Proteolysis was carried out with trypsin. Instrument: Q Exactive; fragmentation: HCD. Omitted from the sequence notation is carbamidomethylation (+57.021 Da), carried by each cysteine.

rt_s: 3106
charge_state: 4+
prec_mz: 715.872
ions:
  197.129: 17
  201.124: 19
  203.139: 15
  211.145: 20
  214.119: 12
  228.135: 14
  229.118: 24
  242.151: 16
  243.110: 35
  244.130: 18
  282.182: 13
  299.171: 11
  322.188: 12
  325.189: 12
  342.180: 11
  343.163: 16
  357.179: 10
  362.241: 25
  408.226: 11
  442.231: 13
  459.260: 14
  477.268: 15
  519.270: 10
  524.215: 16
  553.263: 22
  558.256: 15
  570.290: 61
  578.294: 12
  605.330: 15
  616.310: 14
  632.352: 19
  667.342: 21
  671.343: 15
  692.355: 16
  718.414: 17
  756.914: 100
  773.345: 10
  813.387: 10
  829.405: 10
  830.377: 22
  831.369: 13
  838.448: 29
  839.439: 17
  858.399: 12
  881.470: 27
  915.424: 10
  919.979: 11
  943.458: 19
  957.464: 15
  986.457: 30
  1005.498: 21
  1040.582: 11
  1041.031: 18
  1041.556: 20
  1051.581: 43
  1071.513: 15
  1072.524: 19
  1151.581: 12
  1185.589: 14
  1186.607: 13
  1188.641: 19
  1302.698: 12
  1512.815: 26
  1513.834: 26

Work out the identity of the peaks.
| m/z | ion |
|---|---|
| 362.24 | y3 |
| 477.27 | y4 |
| 605.33 | y5 |
| 718.41 | y6 |
| 881.47 | y7 |
| 1051.58 | y9 |
| 1188.64 | y10 |
| 1302.70 | y11 |
| 1512.82 | y13 |
| 756.91 | y13^2 |
| 838.45 | y14^2 |
| 919.98 | y15^2 |
| 1005.50 | y17^2 |
| 1041.03 | y18^2 |
| 229.12 | b2 |
| 442.23 | b4 |
| 570.29 | b5 |
| 667.34 | b6 |
| 1185.59 | b11 |
| 459.26 | y4-H2O |
| 553.26 | b5-NH3 |
| 201.12 | a2 |
| 211.15 | internal PI |
| 214.12 | internal VN |
| 228.14 | internal IN |
| 242.15 | internal LQ |
| 243.11 | internal NQ |
| 282.18 | internal PIA |
| 325.19 | internal PIN |
| 342.18 | internal VNQ |
| 357.18 | internal LQD |
| 519.27 | internal PINHG |
| 616.31 | internal PIAGNY |
| 632.35 | internal PINHGI |

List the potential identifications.
* LDVNQPIAGNYYPINHGIYLQDSKK | 99%

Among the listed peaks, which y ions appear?
y3, y4, y5, y6, y7, y9, y10, y11, y13, y14, y15, y17 and y18.

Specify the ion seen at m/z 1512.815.
At m/z 1512.815: y13, corresponding to the last 13 residues (PINHGIYLQDSKK), charge 1+.

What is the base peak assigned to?
m/z 756.914, ion y13^2, the last 13 residues (PINHGIYLQDSKK), charge 2+.

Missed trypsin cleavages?
The peptide has 1, after K24.